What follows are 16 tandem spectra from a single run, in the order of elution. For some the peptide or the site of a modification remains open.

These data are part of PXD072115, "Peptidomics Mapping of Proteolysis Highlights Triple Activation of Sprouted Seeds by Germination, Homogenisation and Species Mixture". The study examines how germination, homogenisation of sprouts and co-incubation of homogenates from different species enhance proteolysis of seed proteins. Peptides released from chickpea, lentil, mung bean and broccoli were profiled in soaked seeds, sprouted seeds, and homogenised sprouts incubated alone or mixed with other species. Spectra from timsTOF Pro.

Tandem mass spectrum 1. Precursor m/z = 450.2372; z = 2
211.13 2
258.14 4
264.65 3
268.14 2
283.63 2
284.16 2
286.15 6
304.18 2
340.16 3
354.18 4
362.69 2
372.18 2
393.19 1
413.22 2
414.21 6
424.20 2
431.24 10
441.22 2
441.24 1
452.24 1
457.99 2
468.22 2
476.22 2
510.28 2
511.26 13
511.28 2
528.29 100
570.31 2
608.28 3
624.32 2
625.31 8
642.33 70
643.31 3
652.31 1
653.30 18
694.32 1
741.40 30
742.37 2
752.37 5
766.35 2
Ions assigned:
ion	m/z
b3	258.14
y4²⁺	264.65
y2-NH3	286.15
internal NPQ	340.16
b4-H2O	354.18
y6-NH3²⁺	362.69
b4	372.18
y3-NH3	414.21
y3	431.24
internal NPQQ	468.22
y4-H2O	510.28
y4-NH3	511.26
y4	528.29
y5-NH3	625.31
y5	642.33
y6	741.40
Call: SAVNPQQR
How sure: very strong, 99%
Runners-up: none

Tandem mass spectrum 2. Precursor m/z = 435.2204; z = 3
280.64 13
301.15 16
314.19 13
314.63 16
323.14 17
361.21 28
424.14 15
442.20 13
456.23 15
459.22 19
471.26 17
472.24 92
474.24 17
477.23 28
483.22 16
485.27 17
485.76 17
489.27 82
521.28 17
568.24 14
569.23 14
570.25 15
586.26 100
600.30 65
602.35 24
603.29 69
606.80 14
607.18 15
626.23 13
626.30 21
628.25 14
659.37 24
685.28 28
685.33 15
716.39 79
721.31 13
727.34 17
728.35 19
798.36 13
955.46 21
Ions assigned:
ion	m/z
b6-NH3²⁺	314.63
b6²⁺	323.14
y3	361.21
b4-H2O	442.20
y4-H2O	471.26
y4-NH3	472.24
y4	489.27
b5-H2O	570.25
y11-NH3²⁺	600.30
y5	602.35
b6-NH3	628.25
y6	659.37
b7-NH3	685.28
y7	716.39
b8-NH3	798.36
Call: SKEDQGGIQVDK
How sure: strong, 90%
Runners-up: none

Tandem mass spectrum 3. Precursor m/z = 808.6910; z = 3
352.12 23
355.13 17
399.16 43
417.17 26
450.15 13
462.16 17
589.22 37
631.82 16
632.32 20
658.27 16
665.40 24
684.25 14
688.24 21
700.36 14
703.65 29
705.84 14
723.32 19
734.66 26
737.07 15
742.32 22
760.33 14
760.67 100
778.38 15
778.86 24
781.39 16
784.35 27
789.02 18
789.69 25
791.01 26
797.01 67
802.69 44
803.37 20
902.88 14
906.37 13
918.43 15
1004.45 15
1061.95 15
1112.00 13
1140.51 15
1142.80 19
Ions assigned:
ion	m/z
b6-H2O	399.16
b6	417.17
b8	589.22
y14²⁺	631.82
y15²⁺	700.36
y25³⁺	760.67
y26³⁺	789.69
parent-H2O³⁺	802.69
y19²⁺	918.43
y21²⁺	1004.45
y24²⁺	1112.00
y25²⁺	1140.51
Call: GSGGGTGDDYGTHNTRGGGGMTGAVGK
How sure: weak, 60%
Runners-up: something unlisted - weak, 40%

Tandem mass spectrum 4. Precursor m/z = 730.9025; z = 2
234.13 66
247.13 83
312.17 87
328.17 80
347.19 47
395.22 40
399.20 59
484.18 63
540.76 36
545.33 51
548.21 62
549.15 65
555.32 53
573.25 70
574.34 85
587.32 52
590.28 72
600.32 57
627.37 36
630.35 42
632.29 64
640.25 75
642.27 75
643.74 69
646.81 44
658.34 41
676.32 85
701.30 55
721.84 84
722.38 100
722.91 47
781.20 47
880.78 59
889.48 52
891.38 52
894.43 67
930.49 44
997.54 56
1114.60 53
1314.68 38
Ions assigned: none
Call: not identified

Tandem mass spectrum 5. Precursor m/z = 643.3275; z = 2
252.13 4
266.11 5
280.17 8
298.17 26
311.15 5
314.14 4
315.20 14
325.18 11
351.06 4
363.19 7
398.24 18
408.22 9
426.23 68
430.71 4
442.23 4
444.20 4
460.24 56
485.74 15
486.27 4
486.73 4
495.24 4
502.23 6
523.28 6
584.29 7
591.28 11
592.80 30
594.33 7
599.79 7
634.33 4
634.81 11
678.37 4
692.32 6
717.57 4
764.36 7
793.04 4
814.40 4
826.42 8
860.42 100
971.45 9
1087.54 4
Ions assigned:
ion	m/z
b3-H2O	280.17
b3	298.17
internal PVQ	325.18
y3	363.19
a4	398.24
b4-H2O	408.22
b4	426.23
y8²⁺	430.71
y4-H2O	442.23
y4	460.24
y9-H2O²⁺	485.74
b5	523.28
y11-NH3²⁺	584.29
y5	591.28
y11²⁺	592.80
b6	594.33
parent-H2O²⁺	634.33
parent-NH3²⁺	634.81
y6	692.32
b8	826.42
y8	860.42
y9-NH3	971.45
y10	1087.54
Call: TPVQPATMPSEK
How sure: very strong, 99%
Runners-up: none

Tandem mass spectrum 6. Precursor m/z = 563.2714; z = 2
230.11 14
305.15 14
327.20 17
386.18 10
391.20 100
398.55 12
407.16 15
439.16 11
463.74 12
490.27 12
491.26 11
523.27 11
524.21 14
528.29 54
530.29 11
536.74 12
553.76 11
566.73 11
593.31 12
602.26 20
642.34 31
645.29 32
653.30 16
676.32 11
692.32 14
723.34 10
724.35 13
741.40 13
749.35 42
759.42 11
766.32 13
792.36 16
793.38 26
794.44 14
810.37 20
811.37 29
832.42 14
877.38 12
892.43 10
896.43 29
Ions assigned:
ion	m/z
b2	230.11
y3-CH4SO	327.20
y3	391.20
internal FGSD	407.16
y4	490.27
y7	749.35
y8-CH4SO	832.42
y8	896.43
Call: TQFGSDVPM[+15.9949]K
How sure: strong, 90%
Runners-up: none

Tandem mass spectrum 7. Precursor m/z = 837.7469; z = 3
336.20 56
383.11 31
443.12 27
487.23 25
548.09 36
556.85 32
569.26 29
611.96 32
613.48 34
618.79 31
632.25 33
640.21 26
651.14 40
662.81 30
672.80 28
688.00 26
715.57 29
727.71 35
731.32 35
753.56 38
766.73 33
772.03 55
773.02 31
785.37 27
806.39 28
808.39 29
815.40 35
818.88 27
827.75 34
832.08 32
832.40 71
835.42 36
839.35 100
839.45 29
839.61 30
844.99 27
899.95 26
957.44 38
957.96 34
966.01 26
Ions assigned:
ion	m/z
b3	336.20
parent-NH3³⁺	832.08
b7-H2O	832.40
y17²⁺	899.95
y18²⁺	957.44
Call: VVHVYDHNDGVSTGEVRDISANK
How sure: weak, 60%
Runners-up: something unlisted - weak, 40%

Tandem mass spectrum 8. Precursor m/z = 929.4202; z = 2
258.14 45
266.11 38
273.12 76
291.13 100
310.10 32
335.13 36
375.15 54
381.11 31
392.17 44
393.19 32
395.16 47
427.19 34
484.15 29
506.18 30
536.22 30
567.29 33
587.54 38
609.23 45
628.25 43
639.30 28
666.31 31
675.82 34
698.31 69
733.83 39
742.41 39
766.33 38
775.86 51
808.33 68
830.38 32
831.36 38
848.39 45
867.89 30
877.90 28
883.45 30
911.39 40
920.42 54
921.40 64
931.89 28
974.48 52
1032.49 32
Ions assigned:
ion	m/z
y3-H2O	273.12
y3	291.13
internal YGN	335.13
y4-NH3	375.15
y4	392.17
b5-H2O	609.23
b12²⁺	698.31
b13²⁺	733.83
b14-NH3²⁺	775.86
b7-H2O	808.33
b15²⁺	848.39
b16-H2O²⁺	867.89
parent-H2O²⁺	920.42
y10	1032.49
Call: EYGNYAQGRVQEATQGS
How sure: strong, 85%
Runners-up: something unlisted - very weak, 15%

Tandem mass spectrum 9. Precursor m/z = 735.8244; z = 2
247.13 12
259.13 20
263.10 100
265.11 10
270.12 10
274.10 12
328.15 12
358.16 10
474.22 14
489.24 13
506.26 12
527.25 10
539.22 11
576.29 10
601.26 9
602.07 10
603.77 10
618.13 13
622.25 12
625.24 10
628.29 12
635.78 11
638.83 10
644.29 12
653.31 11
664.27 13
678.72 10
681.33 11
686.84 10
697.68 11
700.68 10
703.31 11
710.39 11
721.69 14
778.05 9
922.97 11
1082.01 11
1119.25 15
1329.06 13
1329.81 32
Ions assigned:
ion	m/z
y2	263.10
b4	474.22
b12-H2O²⁺	644.29
b12²⁺	653.31
b6	703.31
Call: EDKTTQFGSDVPM[+15.9949]
How sure: weak, 60%
Runners-up: something unlisted - weak, 40%

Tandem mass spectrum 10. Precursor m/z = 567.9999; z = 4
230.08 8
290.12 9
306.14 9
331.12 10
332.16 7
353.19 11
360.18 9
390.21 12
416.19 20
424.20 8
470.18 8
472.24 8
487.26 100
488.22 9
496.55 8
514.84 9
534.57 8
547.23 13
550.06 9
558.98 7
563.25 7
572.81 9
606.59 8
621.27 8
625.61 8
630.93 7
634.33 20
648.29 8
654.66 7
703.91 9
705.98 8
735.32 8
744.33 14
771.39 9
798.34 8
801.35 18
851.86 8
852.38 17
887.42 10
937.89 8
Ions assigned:
ion	m/z
internal ND	230.08
internal TFG	306.14
y3	390.21
b4-H2O	416.19
y4	487.26
y12³⁺	496.55
y13³⁺	534.57
b5-H2O	547.23
parent-NH3⁴⁺	563.25
y16³⁺	630.93
y5	634.33
b6-H2O	648.29
y12-H2O²⁺	735.32
y12²⁺	744.33
y6	771.39
y13²⁺	801.35
y14²⁺	851.86
Call: QTFGMTNDDQDKDHFPTNR selected as M+2
How sure: strong, 90%
Runners-up: none

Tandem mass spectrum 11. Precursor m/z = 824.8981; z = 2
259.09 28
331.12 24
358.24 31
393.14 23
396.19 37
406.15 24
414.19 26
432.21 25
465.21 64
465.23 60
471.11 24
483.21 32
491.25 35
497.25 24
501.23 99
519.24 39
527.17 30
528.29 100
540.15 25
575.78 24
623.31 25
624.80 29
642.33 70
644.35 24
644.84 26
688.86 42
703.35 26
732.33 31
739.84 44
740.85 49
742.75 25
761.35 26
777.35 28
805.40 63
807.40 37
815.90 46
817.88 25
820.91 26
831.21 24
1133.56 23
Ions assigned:
ion	m/z
b5-H2O	414.19
b5	432.21
a6	491.25
b6-H2O	501.23
b6	519.24
y5	528.29
y6	642.33
y14²⁺	739.84
y7	805.40
Call: IGSSSSPDIYNPQAGR
How sure: strong, 90%
Runners-up: none

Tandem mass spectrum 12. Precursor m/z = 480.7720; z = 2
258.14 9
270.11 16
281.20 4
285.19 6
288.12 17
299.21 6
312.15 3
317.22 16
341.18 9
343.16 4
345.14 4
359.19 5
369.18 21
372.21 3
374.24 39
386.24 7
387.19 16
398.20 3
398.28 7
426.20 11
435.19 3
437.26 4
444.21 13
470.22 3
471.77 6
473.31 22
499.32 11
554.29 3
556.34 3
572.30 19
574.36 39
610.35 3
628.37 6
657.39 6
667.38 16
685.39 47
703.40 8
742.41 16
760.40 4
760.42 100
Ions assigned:
ion	m/z
b2	258.14
b3	386.24
y4-H2O	444.21
parent-H2O²⁺	471.77
b4	499.32
b5-H2O	610.35
b5	628.37
a6	657.39
b6-H2O	667.38
b6	685.39
y6	703.40
Call: EKKIEGEK
How sure: moderate, 65%
Runners-up: ETGVKLGEK - very weak, 10%; something unlisted - very weak, 25%

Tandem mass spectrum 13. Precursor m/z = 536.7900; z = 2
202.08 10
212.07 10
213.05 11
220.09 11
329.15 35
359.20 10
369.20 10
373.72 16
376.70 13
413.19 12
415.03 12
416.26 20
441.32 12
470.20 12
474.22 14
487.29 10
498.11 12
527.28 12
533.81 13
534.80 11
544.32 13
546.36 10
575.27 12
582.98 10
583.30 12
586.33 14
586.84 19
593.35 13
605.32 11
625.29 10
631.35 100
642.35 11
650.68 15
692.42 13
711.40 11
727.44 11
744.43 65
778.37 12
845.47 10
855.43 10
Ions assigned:
ion	m/z
a2	202.08
b2-H2O	212.07
b3	329.15
y3	416.26
y4-NH3	527.28
y4	544.32
y5	631.35
y6	744.43
Call: DNVISQIQR
How sure: very strong, 99%
Runners-up: none

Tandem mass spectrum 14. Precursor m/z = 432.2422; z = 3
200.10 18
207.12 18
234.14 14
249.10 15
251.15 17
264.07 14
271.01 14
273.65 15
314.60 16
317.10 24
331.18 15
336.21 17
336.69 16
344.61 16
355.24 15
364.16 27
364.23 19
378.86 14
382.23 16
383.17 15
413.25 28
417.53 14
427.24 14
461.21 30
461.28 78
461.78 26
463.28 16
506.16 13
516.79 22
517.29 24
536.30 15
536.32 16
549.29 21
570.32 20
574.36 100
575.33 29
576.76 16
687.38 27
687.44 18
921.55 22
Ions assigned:
ion	m/z
y2	234.14
internal EPH	364.16
internal HII	364.23
internal PEPH	461.21
y8²⁺	461.28
y9-H2O²⁺	516.79
y9-NH3²⁺	517.29
y5	574.36
internal PEPHII	687.38
y6	687.44
y8	921.55
Call: FPEPHIIQVSK
How sure: strong, 85%
Runners-up: something unlisted - very weak, 15%

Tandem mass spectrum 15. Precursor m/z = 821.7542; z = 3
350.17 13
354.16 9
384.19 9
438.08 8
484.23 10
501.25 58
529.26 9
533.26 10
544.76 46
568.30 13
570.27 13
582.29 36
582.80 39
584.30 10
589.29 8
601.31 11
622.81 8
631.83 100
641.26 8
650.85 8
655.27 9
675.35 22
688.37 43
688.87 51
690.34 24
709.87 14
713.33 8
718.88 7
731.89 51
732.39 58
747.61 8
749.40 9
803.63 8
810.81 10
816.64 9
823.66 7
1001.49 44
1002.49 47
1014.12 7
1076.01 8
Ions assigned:
ion	m/z
b4	384.19
b9²⁺	484.23
y9²⁺	501.25
y10²⁺	544.76
b5	570.27
b11²⁺	582.29
b11²⁺+i	582.80
y5	589.29
y11²⁺	601.31
b12²⁺	631.83
y12²⁺	650.85
b13²⁺	688.37
b13²⁺+i	688.87
y6	690.34
b14²⁺	731.89
b14²⁺+i	732.39
y9	1001.49
y9+i	1002.49
Call: TPANWKPGDPVVISPDVTNEQAK
How sure: strong, 90%
Runners-up: none

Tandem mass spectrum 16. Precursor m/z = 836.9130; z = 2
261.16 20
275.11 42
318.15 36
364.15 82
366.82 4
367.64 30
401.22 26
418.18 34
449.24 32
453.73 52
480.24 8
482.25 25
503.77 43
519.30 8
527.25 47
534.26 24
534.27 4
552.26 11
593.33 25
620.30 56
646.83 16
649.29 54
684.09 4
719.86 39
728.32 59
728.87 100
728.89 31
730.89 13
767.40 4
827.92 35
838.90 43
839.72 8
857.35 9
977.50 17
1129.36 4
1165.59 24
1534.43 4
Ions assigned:
ion	m/z
b3	364.15
y8-NH3²⁺	453.73
y4	480.24
y9-H2O²⁺	503.77
b5	534.26
y5	593.33
y12-NH3²⁺	646.83
b6	649.29
y13-H2O²⁺	719.86
y13²⁺	728.87
y7	767.40
parent-H2O²⁺	827.92
Call: TDFIGDTRSSIFDAK
How sure: very strong, 98%
Runners-up: none